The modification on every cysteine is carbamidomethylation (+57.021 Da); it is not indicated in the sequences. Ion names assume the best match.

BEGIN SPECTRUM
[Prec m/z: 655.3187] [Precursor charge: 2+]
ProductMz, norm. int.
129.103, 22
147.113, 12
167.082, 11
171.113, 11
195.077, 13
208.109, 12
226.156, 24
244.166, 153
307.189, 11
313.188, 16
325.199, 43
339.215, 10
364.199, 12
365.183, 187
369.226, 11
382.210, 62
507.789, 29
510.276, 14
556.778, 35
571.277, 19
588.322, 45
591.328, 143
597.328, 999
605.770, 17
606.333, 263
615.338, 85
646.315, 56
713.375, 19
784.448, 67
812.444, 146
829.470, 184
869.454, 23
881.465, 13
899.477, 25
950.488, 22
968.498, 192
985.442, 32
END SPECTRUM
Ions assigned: y1 +K 147.113, y2 +P 244.166, y9 985.442, y10^2 +R 571.277, b3 +APR 325.199, b7 713.375, b8 +V 812.444, b9 +S 899.477, y1-18 129.103, y2-18 226.156, y3-98 313.188, b3-18 307.189, b9-18 881.465, b10-98 968.498, a8 784.448, precursor-98^2 606.333, precursor-18^2 646.315
Best hit: APRPFGSVSS(ph)PK
Estimated confidence: 98%
Alternatives: none close
Mods: phosphorylation on S10; Chemical formula: C55H89N16O19P; Monoisotopic mass: 1308.6228 Da; Mass error: +0.1 ppm; Matched intensity: 37%; Bonds covered: 7 of 11; Precursor neutral mass: 1308.623 Da; Residues the ladder does not order: A1-P2, P4-S7

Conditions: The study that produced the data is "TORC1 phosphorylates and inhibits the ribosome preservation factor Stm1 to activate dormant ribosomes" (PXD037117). The study covers Saccharomyces cerevisiae and Homo sapiens. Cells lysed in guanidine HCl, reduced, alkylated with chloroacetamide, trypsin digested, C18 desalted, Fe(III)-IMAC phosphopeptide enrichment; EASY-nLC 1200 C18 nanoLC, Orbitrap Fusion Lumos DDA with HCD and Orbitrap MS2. Conditions of this sample: extract: phosphopeptides (Fe(III)-IMAC enrichment). Measured on Orbitrap Fusion Lumos.